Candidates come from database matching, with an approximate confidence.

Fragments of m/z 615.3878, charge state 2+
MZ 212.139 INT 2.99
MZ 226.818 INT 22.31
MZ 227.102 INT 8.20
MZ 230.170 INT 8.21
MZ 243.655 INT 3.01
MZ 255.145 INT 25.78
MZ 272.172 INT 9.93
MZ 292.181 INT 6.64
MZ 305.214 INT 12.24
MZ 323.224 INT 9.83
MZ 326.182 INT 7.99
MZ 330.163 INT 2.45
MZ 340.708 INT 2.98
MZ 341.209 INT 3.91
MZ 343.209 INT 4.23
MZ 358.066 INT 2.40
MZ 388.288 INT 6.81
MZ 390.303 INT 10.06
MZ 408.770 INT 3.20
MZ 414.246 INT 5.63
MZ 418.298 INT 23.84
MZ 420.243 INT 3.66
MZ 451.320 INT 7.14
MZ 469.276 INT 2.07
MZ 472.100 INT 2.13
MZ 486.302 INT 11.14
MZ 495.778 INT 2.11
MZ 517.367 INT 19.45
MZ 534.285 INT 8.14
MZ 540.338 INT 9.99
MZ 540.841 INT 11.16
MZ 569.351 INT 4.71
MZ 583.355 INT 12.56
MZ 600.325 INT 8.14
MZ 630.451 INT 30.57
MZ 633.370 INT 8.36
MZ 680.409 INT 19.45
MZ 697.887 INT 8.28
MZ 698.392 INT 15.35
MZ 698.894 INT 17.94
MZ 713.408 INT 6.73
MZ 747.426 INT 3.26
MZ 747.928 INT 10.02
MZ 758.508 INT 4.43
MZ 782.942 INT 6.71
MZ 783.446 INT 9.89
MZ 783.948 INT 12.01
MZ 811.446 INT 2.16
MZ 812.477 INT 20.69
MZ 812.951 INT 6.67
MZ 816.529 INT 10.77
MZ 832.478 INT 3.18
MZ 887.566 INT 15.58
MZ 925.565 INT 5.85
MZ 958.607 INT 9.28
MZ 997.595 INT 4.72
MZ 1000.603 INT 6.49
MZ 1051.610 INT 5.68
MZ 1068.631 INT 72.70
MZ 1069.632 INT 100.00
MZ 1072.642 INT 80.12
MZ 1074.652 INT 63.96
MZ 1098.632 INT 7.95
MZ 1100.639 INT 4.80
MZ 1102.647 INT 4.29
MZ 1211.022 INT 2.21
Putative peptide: (tmtpro)-IVIWAAPR
Confidence: 0.99
Runners-up: n/a
PTMs: a TMTpro tag on the N-terminus | Explained intensity: 26% | Cleavages seen: 6 of 7 | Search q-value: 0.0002 | Measured neutral mass: 1228.761 Da | Order taken from the database: P7-R8
What each peak is:
630.45: b3
255.15: y2-17
418.30: b1
812.48: y7
517.37: b2
887.57: b5
305.21: tag ion
816.53: b4
390.30: a1
272.17: y2
958.61: b6
600.33: y5
326.18: y3-17
713.41: y6
414.25: y4
343.21: y3

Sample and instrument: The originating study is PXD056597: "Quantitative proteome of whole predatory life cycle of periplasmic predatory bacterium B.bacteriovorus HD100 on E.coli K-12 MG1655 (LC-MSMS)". The specimen is from Bdellovibrio bacteriovorus HD100. Sample details: strain: HD100 and K-12 MG1655; material: cell pellet; genotype: wild type; medium: Ca/HEPES buffer. Digested with trypsin. Note that the instrument was Orbitrap Fusion Lumos.